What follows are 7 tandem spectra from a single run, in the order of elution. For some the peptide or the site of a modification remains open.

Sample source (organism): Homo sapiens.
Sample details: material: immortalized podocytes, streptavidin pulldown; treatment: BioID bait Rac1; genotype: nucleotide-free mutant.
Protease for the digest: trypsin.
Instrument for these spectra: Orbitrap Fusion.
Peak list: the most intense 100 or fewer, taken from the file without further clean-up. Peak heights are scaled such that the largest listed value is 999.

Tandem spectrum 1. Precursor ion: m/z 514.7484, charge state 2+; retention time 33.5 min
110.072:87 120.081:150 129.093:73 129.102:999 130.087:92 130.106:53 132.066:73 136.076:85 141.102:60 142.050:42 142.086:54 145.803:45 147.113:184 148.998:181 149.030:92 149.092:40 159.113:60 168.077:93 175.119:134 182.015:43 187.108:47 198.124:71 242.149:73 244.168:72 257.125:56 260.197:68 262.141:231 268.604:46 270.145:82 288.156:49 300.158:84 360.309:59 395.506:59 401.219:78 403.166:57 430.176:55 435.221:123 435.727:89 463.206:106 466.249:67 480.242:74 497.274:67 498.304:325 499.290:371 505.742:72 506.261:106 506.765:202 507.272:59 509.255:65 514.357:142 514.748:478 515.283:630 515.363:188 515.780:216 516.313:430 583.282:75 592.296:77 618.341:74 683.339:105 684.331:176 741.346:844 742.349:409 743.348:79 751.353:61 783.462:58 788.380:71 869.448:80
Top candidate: no confident match

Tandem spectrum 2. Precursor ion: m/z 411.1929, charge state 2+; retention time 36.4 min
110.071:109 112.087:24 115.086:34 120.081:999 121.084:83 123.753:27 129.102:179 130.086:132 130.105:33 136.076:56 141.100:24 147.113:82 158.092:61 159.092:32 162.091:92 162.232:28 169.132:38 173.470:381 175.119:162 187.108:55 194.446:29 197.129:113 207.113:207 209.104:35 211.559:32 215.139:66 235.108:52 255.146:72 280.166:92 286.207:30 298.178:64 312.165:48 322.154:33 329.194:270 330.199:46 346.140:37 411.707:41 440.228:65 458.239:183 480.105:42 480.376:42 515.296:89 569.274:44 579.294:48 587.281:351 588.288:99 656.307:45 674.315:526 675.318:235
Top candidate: FSEEGPR
Confidence: firm, 99%
Mass error: -0.3 ppm
Explained intensity: 64%
Fragment ions:
imm(R-NH3)	112.087
imm(F)	120.081
imm(F) 13C	121.084
y1-NH3	158.092
y1	175.119
a2	207.113
b2	235.108
y2-NH3	255.146
y3-NH3	312.165
y3	329.194
y3 13C	330.199
b3-H2O	346.140
y4-H2O	440.228
y4	458.239
y5-H2O	569.274
y5	587.281
y5 13C	588.288
y6-H2O	656.307
y6	674.315
y6 13C	675.318

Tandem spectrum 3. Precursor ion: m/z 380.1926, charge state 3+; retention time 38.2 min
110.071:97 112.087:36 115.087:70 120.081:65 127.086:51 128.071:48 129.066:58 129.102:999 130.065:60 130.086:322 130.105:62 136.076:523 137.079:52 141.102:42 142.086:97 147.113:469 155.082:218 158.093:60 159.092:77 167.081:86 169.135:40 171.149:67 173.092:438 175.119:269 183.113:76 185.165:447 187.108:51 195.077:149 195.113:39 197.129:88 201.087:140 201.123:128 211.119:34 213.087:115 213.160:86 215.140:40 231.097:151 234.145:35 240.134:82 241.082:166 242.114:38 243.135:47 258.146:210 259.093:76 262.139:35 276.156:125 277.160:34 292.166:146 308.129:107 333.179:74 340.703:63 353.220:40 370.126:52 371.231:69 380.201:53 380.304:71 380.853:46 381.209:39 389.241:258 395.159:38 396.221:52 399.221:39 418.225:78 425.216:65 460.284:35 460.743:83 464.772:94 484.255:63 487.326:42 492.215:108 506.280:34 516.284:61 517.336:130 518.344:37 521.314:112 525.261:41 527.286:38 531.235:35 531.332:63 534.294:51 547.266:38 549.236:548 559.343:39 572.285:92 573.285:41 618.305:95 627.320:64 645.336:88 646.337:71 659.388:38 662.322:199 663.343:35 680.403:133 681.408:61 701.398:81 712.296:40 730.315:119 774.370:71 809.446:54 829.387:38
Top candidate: AEEEYKLEK
Confidence: firm, 99%
Mass error: +0.5 ppm
Explained intensity: 40%
Fragment ions:
y1-H2O	129.102
y1-NH3	130.086
y1-H2O 13C	130.105
imm(Y)	136.076
imm(Y) 13C	137.079
y1	147.113
a2	173.092
b2	201.087
y2-H2O	258.146
y2	276.156
y2 13C	277.160
y5 2+	340.703
y3-H2O	371.231
y3	389.241
y6-H2O 2+	396.221
y7-H2O 2+	460.743
y4	517.336
y4 13C	518.344
y8-H2O 2+	525.261
int. EYKL	534.294
y5	680.403
y5 13C	681.408
y6	809.446

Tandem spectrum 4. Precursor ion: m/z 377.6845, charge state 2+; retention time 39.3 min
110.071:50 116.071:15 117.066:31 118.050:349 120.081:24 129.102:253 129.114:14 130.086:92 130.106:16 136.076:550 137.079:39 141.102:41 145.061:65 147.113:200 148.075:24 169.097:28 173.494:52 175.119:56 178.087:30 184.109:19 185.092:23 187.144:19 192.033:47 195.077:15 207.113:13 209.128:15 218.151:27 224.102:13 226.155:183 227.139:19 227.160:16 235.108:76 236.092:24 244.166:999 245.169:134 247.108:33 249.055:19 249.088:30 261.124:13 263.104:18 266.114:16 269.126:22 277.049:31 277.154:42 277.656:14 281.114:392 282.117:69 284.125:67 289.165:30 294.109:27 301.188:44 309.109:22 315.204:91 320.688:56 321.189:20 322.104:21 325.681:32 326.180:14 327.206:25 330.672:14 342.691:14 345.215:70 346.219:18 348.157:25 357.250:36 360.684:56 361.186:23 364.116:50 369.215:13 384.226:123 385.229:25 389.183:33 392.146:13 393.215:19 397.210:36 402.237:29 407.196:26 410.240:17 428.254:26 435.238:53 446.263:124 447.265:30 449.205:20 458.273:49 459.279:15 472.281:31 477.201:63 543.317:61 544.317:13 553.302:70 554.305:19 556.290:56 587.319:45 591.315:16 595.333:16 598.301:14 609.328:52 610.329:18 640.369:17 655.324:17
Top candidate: no reliable match

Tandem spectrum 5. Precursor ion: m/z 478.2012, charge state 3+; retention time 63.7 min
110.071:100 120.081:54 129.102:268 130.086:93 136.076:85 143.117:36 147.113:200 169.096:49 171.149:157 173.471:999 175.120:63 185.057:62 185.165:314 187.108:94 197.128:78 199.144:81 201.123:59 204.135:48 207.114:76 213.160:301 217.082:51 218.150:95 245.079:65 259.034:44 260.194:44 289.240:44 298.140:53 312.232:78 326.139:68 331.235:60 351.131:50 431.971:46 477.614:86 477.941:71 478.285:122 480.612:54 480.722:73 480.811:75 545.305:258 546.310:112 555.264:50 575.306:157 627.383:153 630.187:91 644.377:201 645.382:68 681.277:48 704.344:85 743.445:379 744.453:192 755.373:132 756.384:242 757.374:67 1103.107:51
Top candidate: DDM(ox)HDVEDELAK
Confidence: good, 95%
Mass error: -0.4 ppm
Explained intensity: 18%
Fragment ions:
imm(H)	110.071
y1-H2O	129.102
y1-NH3	130.086
y1	147.113
y2-NH3	201.123
y2	218.150
y3	331.235
y5	575.306
b5	630.187
y6	704.344

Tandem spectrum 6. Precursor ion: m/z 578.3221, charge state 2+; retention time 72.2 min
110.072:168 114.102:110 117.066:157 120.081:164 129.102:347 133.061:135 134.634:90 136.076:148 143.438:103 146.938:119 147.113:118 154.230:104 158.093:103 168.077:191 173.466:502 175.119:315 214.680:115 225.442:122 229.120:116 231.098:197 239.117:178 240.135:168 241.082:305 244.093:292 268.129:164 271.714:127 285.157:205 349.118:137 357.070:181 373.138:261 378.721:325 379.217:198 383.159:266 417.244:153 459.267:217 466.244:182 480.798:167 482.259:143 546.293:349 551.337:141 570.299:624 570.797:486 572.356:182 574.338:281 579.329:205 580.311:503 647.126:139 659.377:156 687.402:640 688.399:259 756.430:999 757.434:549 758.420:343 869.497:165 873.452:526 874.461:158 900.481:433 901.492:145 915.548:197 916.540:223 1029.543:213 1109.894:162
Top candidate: unassigned

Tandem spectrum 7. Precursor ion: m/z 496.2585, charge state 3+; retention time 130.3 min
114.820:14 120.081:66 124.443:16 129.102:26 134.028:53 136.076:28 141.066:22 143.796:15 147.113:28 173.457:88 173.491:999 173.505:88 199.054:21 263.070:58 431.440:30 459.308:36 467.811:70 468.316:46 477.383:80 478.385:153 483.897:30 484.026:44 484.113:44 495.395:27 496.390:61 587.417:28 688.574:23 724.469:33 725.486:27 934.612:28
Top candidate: C(cm)EFDPLHTLLLK
Confidence: good, 90%
Mass error: -0.1 ppm
Explained intensity: 19%
Fragment ions:
imm(F)	120.081
y1-H2O	129.102
a1	134.028
y1	147.113
a2	263.070
y8 2+	467.811
y8 2+ 13C	468.316
y5	587.417
y6	724.469
y8	934.612